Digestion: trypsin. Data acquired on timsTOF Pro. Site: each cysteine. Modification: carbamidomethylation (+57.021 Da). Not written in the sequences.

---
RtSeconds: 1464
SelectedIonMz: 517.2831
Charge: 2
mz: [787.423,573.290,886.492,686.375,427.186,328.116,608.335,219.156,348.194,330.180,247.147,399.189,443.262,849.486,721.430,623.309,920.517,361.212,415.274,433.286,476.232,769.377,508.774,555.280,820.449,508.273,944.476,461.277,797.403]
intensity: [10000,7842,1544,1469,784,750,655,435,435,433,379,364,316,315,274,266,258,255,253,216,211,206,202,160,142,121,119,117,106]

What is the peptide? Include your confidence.
FVTIPDDVK
Posterior probability: 99%

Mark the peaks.
787.42 y7; 573.29 y5; 886.49 y8; 686.38 y6; 427.19 PDDV internal; 328.12 PDD internal; 348.19 b3; 330.18 b3-H2O; 247.15 b2; 443.26 b4-H2O; 361.21 y3; 433.29 a4; 476.23 y4; 508.77 parent-NH3++; 555.28 y5-H2O; 508.27 parent-H2O++; 461.28 b4

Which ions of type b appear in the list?
b2, b3 and b4.

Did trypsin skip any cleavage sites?
Zero.

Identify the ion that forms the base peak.
For m/z 787.423, the assignment is y7: the last 7 residues (TIPDDVK), charge 1+.

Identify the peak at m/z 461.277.
m/z 461.277 is due to b4, that is, the first 4 residues (FVTI), charge 1+.